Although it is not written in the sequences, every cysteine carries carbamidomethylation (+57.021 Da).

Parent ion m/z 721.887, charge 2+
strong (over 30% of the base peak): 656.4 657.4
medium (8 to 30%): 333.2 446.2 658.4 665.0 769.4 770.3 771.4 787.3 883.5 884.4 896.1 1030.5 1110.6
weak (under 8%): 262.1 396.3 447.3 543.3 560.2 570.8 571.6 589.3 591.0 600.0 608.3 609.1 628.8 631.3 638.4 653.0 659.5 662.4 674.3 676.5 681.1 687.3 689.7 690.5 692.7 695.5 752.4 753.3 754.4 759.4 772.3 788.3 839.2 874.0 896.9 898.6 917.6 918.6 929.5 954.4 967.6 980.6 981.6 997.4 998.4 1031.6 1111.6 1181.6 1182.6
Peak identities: 262.1 (y2 +DK); 333.2 (y3 +A); 446.2 (y4 +L); 656.4 (y6 +PI); 883.5 (y8 +NI); 1030.5 (y9 +M(+15.99)); 608.3 (y11^2+ +GQ); 665.0 (y12^2+ +L); 560.2 (b6); 674.3 (b7 +N); 787.3 (b8 +I); 884.4 (b9 +P); 997.4 (b10 +I); 1110.6 (b11 +L); 1181.6 (b12 +A); 638.4 (y6-18); 752.4 (y7-17); 396.3 (b5-17); 543.3 (b6-17); 770.3 (b8-17); 769.4 (b8-18 or y7); 447.3 (y4 13C); 657.4 (y6 13C); 771.4 (b8-17 13C); 788.3 (b8 13C); 998.4 (b10 13C); 1031.6 (y9 13C); 1111.6 (b11 13C); 1182.6 (b12 13C)
Suggested sequence: GGLGQM(+15.99)NIPILADK (0.99)
Modified residues: oxidation on M6
Formula: C62H107N17O20S
Monoisotopic mass: 1441.7599 Da
Residues whose order the peaks leave open: G4-Q5, D13-K14

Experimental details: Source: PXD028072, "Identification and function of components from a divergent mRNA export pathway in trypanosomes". This sample is of Trypanosoma cruzi Dm28c origin. The study looks for protein interactors of the mRNA export factors TcSub2 and TceIF4AIII in Trypanosoma cruzi, to find new parts of the trypanosome mRNA maturation and export machinery. Each bait purification is paired with a wild-type control purification. Sample details: strain: Dm28c; genotype: wild type. The peptides come from proteins digested with trypsin. Instrument for these spectra: LTQ Orbitrap XL ETD. Fragment masses are of low resolution, good to about 0.5 m/z.